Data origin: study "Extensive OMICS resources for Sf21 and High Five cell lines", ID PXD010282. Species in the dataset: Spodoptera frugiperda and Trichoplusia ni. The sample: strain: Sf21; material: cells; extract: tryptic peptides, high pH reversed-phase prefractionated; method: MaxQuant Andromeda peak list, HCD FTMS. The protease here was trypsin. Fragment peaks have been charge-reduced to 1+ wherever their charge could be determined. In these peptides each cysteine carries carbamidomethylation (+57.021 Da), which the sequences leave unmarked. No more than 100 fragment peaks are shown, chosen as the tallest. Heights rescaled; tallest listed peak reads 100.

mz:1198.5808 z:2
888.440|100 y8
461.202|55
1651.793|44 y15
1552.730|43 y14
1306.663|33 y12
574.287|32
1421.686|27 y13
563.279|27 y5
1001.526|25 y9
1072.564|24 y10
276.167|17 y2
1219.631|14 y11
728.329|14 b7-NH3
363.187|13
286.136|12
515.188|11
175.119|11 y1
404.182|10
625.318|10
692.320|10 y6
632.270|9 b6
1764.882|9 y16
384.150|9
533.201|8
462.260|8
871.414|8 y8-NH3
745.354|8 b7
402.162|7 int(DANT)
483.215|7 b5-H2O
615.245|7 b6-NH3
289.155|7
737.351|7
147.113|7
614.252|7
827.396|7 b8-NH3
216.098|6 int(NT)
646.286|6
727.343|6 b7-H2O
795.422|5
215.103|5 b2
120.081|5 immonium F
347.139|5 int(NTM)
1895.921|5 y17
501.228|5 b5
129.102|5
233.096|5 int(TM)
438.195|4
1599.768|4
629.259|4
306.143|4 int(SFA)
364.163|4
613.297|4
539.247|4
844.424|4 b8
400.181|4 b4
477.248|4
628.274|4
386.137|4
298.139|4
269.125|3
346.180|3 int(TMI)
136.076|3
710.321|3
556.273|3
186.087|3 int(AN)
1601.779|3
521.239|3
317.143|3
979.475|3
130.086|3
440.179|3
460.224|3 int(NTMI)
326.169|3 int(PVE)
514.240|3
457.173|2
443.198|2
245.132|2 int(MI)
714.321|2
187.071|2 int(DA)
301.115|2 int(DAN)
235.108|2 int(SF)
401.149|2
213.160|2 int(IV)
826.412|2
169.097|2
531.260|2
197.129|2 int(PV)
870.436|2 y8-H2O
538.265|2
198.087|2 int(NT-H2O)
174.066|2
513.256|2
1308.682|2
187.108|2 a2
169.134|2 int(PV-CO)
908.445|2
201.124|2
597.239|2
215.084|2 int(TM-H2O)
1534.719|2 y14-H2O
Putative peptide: VDANTMIVMDSFALPVEGTETR
Assignment confidence: 0.99
Modifications: none | Chemical formula: C102H166N26O36S2 | Matched intensity: 63% | Backbone bonds with an ion: 16 of 21 | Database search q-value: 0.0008